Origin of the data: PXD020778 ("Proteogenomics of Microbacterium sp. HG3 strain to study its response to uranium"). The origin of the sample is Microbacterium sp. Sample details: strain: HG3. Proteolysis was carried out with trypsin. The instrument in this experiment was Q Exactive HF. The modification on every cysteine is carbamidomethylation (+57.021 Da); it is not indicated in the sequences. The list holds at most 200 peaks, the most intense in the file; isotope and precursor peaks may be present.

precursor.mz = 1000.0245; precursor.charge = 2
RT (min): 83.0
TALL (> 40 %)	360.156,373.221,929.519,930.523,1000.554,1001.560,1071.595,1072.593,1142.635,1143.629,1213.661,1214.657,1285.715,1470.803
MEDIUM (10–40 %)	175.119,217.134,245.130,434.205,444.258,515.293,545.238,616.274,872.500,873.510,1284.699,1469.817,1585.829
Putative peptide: VAPFDGQAAAAAGPFLAAPTR, probability 99%
Mods: none | Monoisotopic mass: 1998.0323 Da | Mass error: +1.1 ppm | Explained intensity: 64% | Bonds covered: 10 of 20 | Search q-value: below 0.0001 | Stretches of unproven order: V1-Q7, P14-L16, P19-T20
Fragment annotation: 175.119 (y1); 217.134 (int. PF-CO); 245.130 (int. PF); 360.156 (int. PFD); 373.221 (y3); 444.258 (y4); 515.293 (y5); 545.238 (int. PFDGQ); 616.274 (int. PFDGQA); 872.500 (y8); 873.510 (y8 13C); 929.519 (y9); 930.523 (y9 13C); 1071.595 (y11); 1072.593 (y11 13C); 1142.635 (y12); 1213.661 (y13); 1214.657 (y13 13C); 1284.699 (y14)